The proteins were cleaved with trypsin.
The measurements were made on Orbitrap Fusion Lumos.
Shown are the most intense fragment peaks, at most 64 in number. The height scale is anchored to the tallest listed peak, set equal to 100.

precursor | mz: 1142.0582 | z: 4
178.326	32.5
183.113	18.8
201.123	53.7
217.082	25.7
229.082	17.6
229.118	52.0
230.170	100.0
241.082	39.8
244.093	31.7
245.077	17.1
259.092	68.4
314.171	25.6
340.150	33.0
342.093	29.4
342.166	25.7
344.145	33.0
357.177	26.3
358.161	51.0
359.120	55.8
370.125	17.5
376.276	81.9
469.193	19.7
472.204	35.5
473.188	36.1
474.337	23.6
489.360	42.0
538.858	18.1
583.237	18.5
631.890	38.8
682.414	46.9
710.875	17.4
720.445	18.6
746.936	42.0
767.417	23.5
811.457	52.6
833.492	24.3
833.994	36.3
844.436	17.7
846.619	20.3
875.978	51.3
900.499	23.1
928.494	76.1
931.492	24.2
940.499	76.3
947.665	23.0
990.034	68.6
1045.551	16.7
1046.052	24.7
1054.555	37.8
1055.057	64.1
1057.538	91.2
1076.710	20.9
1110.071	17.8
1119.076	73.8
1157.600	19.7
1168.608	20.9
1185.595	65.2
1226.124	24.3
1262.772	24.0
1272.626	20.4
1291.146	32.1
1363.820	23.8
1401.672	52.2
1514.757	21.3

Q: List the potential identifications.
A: [Acetyl]-ADIDNK[TMT6plex]EQSELDQDLEDVEEVEEEETGEETK[TMT6plex]IK[TMT6plex] - almost certain

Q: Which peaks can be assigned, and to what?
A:
| m/z | ion |
|---|---|
| 376.276 | y1 |
| 489.360 | y2 |
| 846.619 | y3 |
| 947.665 | y4 |
| 474.337 | y4²⁺ |
| 1076.710 | y5 |
| 538.858 | y5²⁺ |
| 1262.772 | y7 |
| 631.890 | y7²⁺ |
| 1363.820 | y8 |
| 682.414 | y8²⁺ |
| 746.936 | y9²⁺ |
| 811.457 | y10²⁺ |
| 875.978 | y11²⁺ |
| 940.499 | y12²⁺ |
| 990.034 | y13²⁺ |
| 1054.555 | y14²⁺ |
| 1119.076 | y15²⁺ |
| 1168.608 | y16²⁺ |
| 1226.124 | y17²⁺ |
| 229.082 | b2 |
| 342.166 | b3 |
| 928.494 | b6 |
| 1057.538 | b7 |
| 1185.595 | b8 |
| 1272.626 | b9 |
| 1401.672 | b10 |
| 1514.757 | b11 |
| 931.492 | y12-H2O²⁺ |
| 1045.551 | y14-H2O²⁺ |
| 1110.071 | y15-H2O²⁺ |
| 314.171 | a3 |
| 900.499 | a6 |
| 1157.600 | a8 |
| 201.123 | internal-DI-CO |
| 217.082 | internal-SE |
| 229.118 | internal-DI |
| 241.082 | internal-EE-H2O |
| 244.093 | internal-DQ |
| 245.077 | internal-ED |
| 259.092 | internal-EE |
| 340.150 | internal-ELD-H2O |
| 344.145 | internal-DID |
| 357.177 | internal-LDQ |
| 358.161 | internal-ELD |
| 359.120 | internal-DQD |
| 472.204 | internal-LDQD |
| 473.188 | internal-DLED |
| 230.170 | tag ion |
| 1046.052 | y14-H2O²⁺ 13C |
| 1055.057 | y14²⁺ 13C |

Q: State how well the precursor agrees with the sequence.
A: Since the calculated m/z is 1142.0616, the error works out to -3.0 ppm.